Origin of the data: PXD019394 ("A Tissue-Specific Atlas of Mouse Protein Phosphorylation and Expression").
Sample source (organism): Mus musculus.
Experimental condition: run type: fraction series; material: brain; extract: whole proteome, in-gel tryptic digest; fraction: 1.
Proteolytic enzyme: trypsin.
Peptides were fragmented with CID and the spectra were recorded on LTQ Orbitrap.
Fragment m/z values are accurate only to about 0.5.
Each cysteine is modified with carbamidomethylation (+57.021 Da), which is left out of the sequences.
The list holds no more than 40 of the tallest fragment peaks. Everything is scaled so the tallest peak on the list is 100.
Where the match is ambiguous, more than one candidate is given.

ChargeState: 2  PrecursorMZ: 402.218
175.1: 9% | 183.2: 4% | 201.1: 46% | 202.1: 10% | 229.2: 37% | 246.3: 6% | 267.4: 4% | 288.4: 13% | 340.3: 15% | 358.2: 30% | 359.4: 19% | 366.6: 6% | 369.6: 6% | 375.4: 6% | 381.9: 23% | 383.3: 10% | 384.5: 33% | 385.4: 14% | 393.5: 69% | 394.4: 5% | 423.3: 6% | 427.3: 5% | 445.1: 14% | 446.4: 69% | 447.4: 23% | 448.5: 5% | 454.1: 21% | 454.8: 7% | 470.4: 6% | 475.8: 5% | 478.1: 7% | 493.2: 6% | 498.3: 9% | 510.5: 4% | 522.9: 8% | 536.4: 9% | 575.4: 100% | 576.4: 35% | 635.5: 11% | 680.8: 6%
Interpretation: VEESALR, 0.90; DLEGTIR, 0.05
Modifications: none
Elemental formula: C33H58N10O13
Calculated monoisotopic mass: 802.4185 Da
Share of listed intensity explained: 68%
Assigned peaks for the first candidate: 175.1 [y1+], 201.1 [a2+], 229.2 [b2+], 288.4 [y2+ or y5++], 340.3 [b3-H2O+], 358.2 [b3+], 359.4 [y3+], 393.5 [prec-H2O++], 427.3 [b4-H2O+], 445.1 [b4+], 446.4 [y4+], 447.4 [y4+ iso1], 498.3 [b5-H2O+], 575.4 [y5+], 576.4 [y5+ iso1]